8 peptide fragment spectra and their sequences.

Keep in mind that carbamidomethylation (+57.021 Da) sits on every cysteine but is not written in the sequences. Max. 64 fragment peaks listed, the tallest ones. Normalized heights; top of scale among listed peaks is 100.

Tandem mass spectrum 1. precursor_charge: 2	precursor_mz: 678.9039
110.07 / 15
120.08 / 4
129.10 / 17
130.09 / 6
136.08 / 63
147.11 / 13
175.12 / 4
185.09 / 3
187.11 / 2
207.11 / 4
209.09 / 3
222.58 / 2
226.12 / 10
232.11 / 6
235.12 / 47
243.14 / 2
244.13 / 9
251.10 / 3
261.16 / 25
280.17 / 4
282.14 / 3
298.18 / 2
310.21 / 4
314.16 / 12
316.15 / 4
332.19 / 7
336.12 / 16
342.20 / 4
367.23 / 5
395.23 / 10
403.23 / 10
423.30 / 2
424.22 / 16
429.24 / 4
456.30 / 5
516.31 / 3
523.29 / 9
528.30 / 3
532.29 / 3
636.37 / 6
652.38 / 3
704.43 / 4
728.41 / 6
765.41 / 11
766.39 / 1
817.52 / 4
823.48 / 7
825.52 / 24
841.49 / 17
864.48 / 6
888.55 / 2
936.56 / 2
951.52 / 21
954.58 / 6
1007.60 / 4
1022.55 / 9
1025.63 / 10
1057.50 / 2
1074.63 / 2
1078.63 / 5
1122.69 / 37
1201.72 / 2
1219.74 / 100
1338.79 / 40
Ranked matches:
1) HPPSIPVLIAANK: 0.99
PTMs: none
Chemical formula: C63H105N17O16
Monoisotopic mass: 1355.7925 Da
Backbone bonds with an ion: 9 of 12
From protein: Signal recognition particle receptor subunit beta (SMACR_09603, A0A8S8ZKY3)
Protein positions: 246-258
Neutral mass: 1355.793 Da
Peaks accounted for: y1 147.11 | y2 261.16 | y3 332.19 | y4 403.23 | y5 516.31 | y8 825.52 | y11 1122.69 | y12 1219.74 | b2 235.12 | b5 532.29 | b7 728.41 | b8 841.49 | b9 954.58 | y1-H2O 129.10 | y1-NH3 130.09 | y2-NH3 244.13 | b3-H2O 314.16 | b8-H2O 823.48 | b9-H2O 936.56 | b10-H2O 1007.60 | internal PS 185.09 | internal PSI-H2O 280.17 | internal PPS 282.14 | internal PSI 298.18 | internal IPV 310.21 | internal PPSI 395.23 | internal IPVL 423.30 | imm H 110.07

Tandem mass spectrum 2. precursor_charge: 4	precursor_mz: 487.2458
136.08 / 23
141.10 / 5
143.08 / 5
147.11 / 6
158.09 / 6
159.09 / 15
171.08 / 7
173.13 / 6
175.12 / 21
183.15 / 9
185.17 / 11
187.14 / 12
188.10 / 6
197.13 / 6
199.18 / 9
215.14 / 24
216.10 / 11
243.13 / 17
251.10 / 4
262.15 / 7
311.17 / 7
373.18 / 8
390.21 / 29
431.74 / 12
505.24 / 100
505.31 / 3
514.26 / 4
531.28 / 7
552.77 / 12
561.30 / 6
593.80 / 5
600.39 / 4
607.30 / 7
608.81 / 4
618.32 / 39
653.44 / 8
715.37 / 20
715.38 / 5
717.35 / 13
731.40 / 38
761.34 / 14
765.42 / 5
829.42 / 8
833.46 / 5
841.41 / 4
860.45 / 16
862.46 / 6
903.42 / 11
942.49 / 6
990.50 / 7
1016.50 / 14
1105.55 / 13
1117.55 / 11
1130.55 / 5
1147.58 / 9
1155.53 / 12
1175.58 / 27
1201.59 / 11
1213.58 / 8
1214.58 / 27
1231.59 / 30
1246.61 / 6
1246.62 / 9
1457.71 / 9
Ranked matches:
1) NTLWTNHHLNPLDNTR: 0.99
PTMs: none
Chemical formula: C84H128N28O26
Monoisotopic mass: 1944.9555 Da
Backbone bonds with an ion: 9 of 15
From protein: Endoplasmic reticulum-Golgi intermediate compartment protein (SMACR_04901, A0A8S8ZLH8)
Protein positions: 278-293
Neutral mass: 1944.954 Da
Peaks accounted for: y1 175.12 | y3 390.21 | y4 505.24 | y5 618.32 | y6 715.38 | y7 829.42 | y8 942.49 | y10 2+ 608.81 | b2 216.10 | b9 1117.55 | b9 3+ 373.18 | b10 1231.59 | y1-NH3 158.09 | y9-H2O 2+ 531.28 | b3-H2O 311.17 | b10-H2O 1213.58 | b10-NH3 1214.58 | b10-H2O 2+ 607.30 | a2 188.10 | internal TL-CO 187.14 | internal TL-H2O 197.13 | internal TL 215.14 | imm W 159.09

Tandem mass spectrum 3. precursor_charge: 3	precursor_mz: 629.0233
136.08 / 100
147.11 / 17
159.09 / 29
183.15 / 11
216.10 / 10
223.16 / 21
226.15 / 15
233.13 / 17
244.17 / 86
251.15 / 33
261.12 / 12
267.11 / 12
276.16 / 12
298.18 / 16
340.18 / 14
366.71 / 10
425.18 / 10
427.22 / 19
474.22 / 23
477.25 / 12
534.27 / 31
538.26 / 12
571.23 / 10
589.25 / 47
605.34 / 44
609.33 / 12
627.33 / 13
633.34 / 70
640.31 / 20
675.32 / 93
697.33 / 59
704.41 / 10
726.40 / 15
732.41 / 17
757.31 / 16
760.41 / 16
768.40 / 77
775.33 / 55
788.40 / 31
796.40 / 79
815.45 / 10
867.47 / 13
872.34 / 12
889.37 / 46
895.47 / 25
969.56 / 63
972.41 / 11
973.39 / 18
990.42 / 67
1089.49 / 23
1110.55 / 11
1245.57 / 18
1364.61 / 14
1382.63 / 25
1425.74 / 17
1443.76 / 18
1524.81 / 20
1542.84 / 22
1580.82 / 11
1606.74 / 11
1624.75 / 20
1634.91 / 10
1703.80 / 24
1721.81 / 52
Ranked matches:
1) HLATHDIKPTLDTVVPK: 0.99
PTMs: none
Chemical formula: C85H141N23O25
Monoisotopic mass: 1884.0469 Da
Backbone bonds with an ion: 8 of 16
From protein: Major facilitator superfamily (MFS) profile domain-containing protein (SMACR_01480, A0A8S8ZND5)
Protein positions: 15-31
Neutral mass: 1884.048 Da
Peaks accounted for: y1 147.11 | y2 244.17 | y9 969.56 | y15 1634.91 | b2 251.15 | b6 675.32 | b7 788.40 | b13 1443.76 | b14 1542.84 | y2-H2O 226.15 | b11-H2O 2+ 605.34 | b13-H2O 1425.74 | b14-H2O 1524.81 | a2 223.16 | a7 760.41 | internal ATHD 425.18 | internal PTLD 427.22 | internal PTLDTV 627.33

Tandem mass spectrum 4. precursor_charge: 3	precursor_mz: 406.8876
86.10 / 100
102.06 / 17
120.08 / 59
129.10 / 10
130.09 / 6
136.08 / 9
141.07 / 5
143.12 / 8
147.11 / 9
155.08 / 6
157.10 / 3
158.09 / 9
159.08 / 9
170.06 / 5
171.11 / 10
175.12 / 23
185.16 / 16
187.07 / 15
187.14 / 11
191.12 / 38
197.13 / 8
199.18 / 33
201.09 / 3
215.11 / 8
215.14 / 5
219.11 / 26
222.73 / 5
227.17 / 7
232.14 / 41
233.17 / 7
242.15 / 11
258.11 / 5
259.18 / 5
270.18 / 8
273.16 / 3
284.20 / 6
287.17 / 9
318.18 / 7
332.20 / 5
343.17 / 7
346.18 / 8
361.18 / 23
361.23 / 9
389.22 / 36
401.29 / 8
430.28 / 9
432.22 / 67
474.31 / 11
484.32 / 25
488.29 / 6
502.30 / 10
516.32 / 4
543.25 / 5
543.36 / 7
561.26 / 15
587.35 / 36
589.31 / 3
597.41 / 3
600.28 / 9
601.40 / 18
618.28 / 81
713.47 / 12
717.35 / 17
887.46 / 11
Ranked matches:
1) AFIGIVGEAEGR: 0.99
PTMs: none
Chemical formula: C54H87N15O17
Monoisotopic mass: 1217.6404 Da
Backbone bonds with an ion: 10 of 11
From protein: GB1/RHD3-type G domain-containing protein (SEY1, A0A8S8ZF01)
Protein positions: 555-566
Neutral mass: 1217.641 Da
Peaks accounted for: y1 175.12 | y2 232.14 | y3 361.18 | y4 432.22 | y5 561.26 | y6 618.28 | y7 717.35 | y9 887.46 | b2 219.11 | b3 332.20 | b4 389.22 | b5 502.30 | y1-NH3 158.09 | y2-NH3 215.11 | y3-H2O 343.17 | y5-H2O 543.25 | y6-H2O 600.28 | a2 191.12 | a4 361.23 | a5 474.31 | internal VG-CO 129.10 | internal IG-CO 143.12 | internal VG 157.10 | internal GE-CO 159.08 | internal IG 171.11 | internal GE 187.07 | internal EA 201.09 | internal GEA 258.11 | internal IGI 284.20 | internal FIG 318.18 | imm L/I 86.10 | imm E 102.06 | imm F 120.08

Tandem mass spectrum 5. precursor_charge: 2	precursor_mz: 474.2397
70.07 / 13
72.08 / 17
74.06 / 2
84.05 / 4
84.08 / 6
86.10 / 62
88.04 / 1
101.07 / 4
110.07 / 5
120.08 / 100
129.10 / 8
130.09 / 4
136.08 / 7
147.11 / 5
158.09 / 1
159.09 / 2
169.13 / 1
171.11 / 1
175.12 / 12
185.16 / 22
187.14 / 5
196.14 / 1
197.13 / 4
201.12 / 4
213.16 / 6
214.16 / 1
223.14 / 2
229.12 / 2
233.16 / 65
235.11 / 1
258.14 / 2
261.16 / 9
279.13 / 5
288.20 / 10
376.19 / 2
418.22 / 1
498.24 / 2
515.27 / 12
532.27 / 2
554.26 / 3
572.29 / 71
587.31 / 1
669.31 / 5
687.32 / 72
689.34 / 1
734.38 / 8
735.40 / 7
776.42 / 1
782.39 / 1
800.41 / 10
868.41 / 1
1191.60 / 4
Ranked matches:
1) FLDGPGWR: 0.99
PTMs: none
Chemical formula: C45H62N12O11
Monoisotopic mass: 946.4661 Da
Backbone bonds with an ion: 6 of 7
From protein: Siderophore iron transporter (SMACR_06384, A0A8S8ZNW5)
Protein positions: 224-231
Neutral mass: 946.465 Da
Peaks accounted for: y1 175.12 | y3 418.22 | y4 515.27 | y4 2+ 258.14 | y5 572.29 | y6 687.32 | y7 800.41 | b2 261.16 | b3 376.19 | y1-NH3 158.09 | y4-NH3 498.24 | y6-H2O 669.31 | y7-H2O 782.39 | a2 233.16 | internal LD-CO 201.12 | internal LD 229.12 | imm P 70.07 | imm L/I 86.10 | imm D 88.04 | imm F 120.08 | imm W 159.09

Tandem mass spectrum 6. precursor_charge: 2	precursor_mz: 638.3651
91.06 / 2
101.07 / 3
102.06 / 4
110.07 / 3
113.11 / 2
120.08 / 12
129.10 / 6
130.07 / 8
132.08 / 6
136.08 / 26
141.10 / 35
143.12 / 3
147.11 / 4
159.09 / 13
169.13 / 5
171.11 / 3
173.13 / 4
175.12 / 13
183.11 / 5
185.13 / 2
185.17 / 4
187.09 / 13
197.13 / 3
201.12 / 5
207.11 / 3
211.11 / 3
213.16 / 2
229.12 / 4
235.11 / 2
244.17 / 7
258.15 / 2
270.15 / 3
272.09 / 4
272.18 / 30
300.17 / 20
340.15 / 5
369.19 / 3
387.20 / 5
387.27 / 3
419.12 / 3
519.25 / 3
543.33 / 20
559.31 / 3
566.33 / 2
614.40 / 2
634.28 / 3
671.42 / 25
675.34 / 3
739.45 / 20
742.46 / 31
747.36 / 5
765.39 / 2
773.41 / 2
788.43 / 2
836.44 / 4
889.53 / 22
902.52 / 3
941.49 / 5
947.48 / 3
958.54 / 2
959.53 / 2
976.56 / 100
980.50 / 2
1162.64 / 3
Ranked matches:
1) LWSFAGNLLVR: 0.99
PTMs: none
Chemical formula: C61H94N16O14
Monoisotopic mass: 1274.7135 Da
Backbone bonds with an ion: 8 of 10
From protein: CAAX prenyl protease (SMACR_03088, A0A8S8ZBQ4)
Protein positions: 100-110
Neutral mass: 1274.716 Da
Peaks accounted for: y1 175.12 | y3 387.27 | y5 614.40 | y6 671.42 | y7 742.46 | y8 889.53 | y9 976.56 | y10 1162.64 | b2 300.17 | b3 387.20 | y9-H2O 958.54 | y9-NH3 959.53 | b3-H2O 369.19 | a2 272.18 | internal LV-CO 185.17 | internal SF-CO 207.11 | internal LV 213.16 | internal SF 235.11 | imm F 120.08 | imm W 159.09

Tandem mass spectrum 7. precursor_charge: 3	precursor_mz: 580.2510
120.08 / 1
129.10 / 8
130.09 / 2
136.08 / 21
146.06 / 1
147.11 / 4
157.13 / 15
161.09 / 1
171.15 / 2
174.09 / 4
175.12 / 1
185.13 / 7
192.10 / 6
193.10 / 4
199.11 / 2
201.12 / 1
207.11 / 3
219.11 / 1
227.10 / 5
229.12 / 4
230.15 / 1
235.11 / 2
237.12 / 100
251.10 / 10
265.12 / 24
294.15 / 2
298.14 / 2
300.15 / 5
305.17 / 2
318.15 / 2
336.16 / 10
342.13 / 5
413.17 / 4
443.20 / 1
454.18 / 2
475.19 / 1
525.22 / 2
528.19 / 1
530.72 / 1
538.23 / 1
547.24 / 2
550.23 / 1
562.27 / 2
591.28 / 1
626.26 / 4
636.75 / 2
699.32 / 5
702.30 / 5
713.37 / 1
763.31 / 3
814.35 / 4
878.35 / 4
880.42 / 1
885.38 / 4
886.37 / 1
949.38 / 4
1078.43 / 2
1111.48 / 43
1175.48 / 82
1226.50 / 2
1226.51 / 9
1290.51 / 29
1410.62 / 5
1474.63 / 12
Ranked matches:
1) TYAIDPEADHTACM(ox)K: 0.99
PTMs: oxidation on M14
Chemical formula: C72H111N19O27S2
Monoisotopic mass: 1737.7338 Da
Backbone bonds with an ion: 13 of 14
From protein: 1,3-beta-glucanosyltransferase (SMACR_05105, A0A8S8ZMX4)
Protein positions: 90-104
Neutral mass: 1737.731 Da
Peaks accounted for: y1 147.11 | y2 294.15 | y3 454.18 | y4 525.22 | y5 626.26 | y6 763.31 | y7 878.35 | y8 949.38 | y8 2+ 475.19 | y9 1078.43 | y10 1175.48 | y11 1290.51 | y12 2+ 702.30 | y13 1474.63 | b2 265.12 | b3 336.16 | y1-H2O 129.10 | y1-NH3 130.09 | y2-CH4SO 230.15 | y7-CH4SO 814.35 | y8-CH4SO 2+ 443.20 | y9-H2O 2+ 530.72 | y10-CH4SO 1111.48 | y11-CH4SO 1226.51 | y11-H2O 2+ 636.75 | y13-CH4SO 1410.62 | b3-H2O 318.15 | a2 237.12 | internal AI-CO 157.13 | internal AI 185.13 | internal PE-CO 199.11 | internal ID-CO 201.12 | internal YA-CO 207.11 | internal PE 227.10 | internal ID 229.12 | internal YA 235.11 | internal PEA 298.14 | internal AID 300.15 | internal DPE 342.13 | internal DPEA 413.17 | imm Y 136.08

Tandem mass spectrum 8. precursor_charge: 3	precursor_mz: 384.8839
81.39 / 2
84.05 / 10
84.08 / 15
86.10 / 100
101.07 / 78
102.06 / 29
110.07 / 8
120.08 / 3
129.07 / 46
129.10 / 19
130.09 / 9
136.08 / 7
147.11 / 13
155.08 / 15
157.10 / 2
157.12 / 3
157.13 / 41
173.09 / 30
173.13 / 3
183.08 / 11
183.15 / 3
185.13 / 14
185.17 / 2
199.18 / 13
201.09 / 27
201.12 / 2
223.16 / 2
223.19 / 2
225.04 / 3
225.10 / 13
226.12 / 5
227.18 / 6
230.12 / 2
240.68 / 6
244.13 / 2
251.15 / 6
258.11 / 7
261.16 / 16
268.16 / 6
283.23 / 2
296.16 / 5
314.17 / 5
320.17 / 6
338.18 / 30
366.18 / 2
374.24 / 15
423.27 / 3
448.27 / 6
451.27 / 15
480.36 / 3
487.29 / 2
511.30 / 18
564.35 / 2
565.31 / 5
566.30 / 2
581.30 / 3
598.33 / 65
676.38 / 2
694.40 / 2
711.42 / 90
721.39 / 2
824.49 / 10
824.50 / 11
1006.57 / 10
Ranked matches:
1) GAEAILSHLNK: 0.99
PTMs: none
Chemical formula: C50H85N15O16
Monoisotopic mass: 1151.6299 Da
Backbone bonds with an ion: 9 of 10
From protein: Dihydroxyacetone kinase (SMACR_02626, A0A8S9A4M4)
Protein positions: 453-463
Neutral mass: 1151.630 Da
Peaks accounted for: y1 147.11 | y2 261.16 | y3 374.24 | y4 511.30 | y5 598.33 | y6 711.42 | y7 824.50 | y8 2+ 448.27 | b2 129.07 | b3 258.11 | y1-H2O 129.10 | y1-NH3 130.09 | y2-NH3 244.13 | y5-NH3 581.30 | y6-NH3 694.40 | y9-H2O 1006.57 | a2 101.07 | a3 230.12 | internal AI-CO 157.13 | internal AE-CO 173.09 | internal LS-CO 173.13 | internal AE-H2O 183.08 | internal AI 185.13 | internal IL-CO 199.18 | internal AE 201.09 | internal LS 201.12 | internal HL-CO 223.16 | internal SH 225.10 | internal IL 227.18 | internal HL 251.15 | internal EAI-H2O 296.16 | internal EAI 314.17 | internal LSH-H2O 320.17 | internal LSH 338.18 | internal ILSH 451.27 | imm E-H2O 84.05 | imm K-NH3 84.08 | imm L/I 86.10 | imm E 102.06 | imm H 110.07

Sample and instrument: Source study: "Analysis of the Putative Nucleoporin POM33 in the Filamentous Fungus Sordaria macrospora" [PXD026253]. Organism(s): Sordaria macrospora. The enzyme used for digestion was trypsin. The peptides were measured on Q Exactive HF. The software merged each recognised isotope cluster into one peak at charge 1.